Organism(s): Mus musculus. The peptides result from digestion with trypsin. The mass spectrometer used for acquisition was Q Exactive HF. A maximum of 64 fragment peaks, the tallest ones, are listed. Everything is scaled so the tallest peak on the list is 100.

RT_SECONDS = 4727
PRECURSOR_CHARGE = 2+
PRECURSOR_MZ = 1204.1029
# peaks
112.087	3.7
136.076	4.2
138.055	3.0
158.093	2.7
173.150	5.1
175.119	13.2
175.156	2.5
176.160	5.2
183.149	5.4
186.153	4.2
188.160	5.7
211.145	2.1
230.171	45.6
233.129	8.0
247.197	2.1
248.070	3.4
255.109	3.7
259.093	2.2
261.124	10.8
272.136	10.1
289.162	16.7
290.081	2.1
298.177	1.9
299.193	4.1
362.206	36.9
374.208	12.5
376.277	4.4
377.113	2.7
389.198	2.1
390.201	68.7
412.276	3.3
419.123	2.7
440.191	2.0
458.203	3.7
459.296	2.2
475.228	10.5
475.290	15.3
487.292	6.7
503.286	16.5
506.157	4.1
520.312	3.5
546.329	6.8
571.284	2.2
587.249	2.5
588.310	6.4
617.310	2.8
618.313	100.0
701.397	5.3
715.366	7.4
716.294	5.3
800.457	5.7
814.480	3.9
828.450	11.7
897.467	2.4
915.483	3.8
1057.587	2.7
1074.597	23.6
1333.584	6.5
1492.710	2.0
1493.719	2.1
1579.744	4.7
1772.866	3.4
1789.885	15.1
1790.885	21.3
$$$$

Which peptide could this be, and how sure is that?
(+229.16)-C(+57.02)IDPISC(+57.02)EEPYLLIGENR
Est. probability: 0.99

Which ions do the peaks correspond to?
175.119 y1; 289.162 y2; 475.228 y4; 588.310 y5; 701.397 y6; 814.480 y7; 1074.597 y9; 1492.710 y12; 1579.744 y13; 1789.885 y15; 390.201 b1; 503.286 b2; 618.313 b3; 715.366 b4; 828.450 b5; 915.483 b6; 158.093 y1-NH3; 272.136 y2-NH3; 458.203 y4-NH3; 571.284 y5-NH3; 1772.866 y15-NH3; 897.467 b6-H2O; 362.206 a1; 475.290 a2; 800.457 a5; 183.149 int PI-CO; 211.145 int PI; 233.129 int PY-CO; 248.070 int SC(+57.02); 259.093 int EE; 261.124 int PY; 290.081 int C(+57.02)E; 298.177 int PIS; 374.208 int PYL; 377.113 int SC(+57.02)E; 419.123 int C(+57.02)EE; 487.292 int PYLL; 506.157 int SC(+57.02)EE; 587.249 int PISC(+57.02)E; 716.294 int PISC(+57.02)EE; 112.087 imm. R-NH3; 136.076 imm. Y; 230.171 whole tag; 1493.719 y12 iso1; 1790.885 y15 iso1

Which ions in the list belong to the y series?
y1, y2, y4, y5, y6, y7, y9, y12, y13 and y15.

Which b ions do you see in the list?
b1, b2, b3, b4, b5 and b6.

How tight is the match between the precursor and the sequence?
+6.2 ppm, based on a calculated m/z of 1204.0954.

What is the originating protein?
Fibulin-5 (Fbln5, Q9WVH9), residues 314 to 331.